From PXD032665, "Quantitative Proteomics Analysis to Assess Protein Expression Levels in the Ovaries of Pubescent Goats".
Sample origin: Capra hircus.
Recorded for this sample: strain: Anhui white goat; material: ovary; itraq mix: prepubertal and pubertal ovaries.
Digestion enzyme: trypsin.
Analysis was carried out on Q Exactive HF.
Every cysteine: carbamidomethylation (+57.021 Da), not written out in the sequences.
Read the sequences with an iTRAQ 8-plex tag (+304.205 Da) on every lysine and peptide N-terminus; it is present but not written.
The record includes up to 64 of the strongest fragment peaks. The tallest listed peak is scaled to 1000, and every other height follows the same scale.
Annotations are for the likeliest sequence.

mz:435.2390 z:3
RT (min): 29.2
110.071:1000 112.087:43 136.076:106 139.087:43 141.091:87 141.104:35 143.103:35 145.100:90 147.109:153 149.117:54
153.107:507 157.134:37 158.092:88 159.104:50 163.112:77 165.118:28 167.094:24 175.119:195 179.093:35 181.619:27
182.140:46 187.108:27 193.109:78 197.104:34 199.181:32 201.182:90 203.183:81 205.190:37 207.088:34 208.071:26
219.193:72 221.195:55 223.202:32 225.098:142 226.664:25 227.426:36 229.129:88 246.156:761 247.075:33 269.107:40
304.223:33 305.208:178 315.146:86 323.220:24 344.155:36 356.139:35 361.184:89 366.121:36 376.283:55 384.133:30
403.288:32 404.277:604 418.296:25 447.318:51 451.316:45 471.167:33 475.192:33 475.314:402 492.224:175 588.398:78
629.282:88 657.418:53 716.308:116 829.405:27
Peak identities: 175.119 y1 +R, 246.156 y2 +A, 361.184 y3 +D, 492.224 y4 +M, 629.282 y5 +H, 315.146 y5++, 716.308 y6 +S, 829.405 y7 +L, 404.277 b1 +V, 475.314 b2 +A, 588.398 b3 +L, 158.092 y1-NH3, 229.129 y2-NH3, 344.155 y3-NH3, 475.192 y4-NH3, 657.418 b4-H2O, 376.283 a1, 447.318 a2, 197.104 int SH-CO, 207.088 int SH-H2O, 225.098 int SH, 247.075 int MD, 269.107 int HM, 356.139 int SHM, 384.133 int HMD, 471.167 int SHMD, 110.071 Imm-H, 112.087 Imm-R-NH3
Rank 1: VALSHMDAR (prob. 99%)
Modified residues: only the fixed ones
Calculated monoisotopic mass: 1302.7021 Da
Precursor error: -5.3 ppm
Residues whose order the peaks leave open: none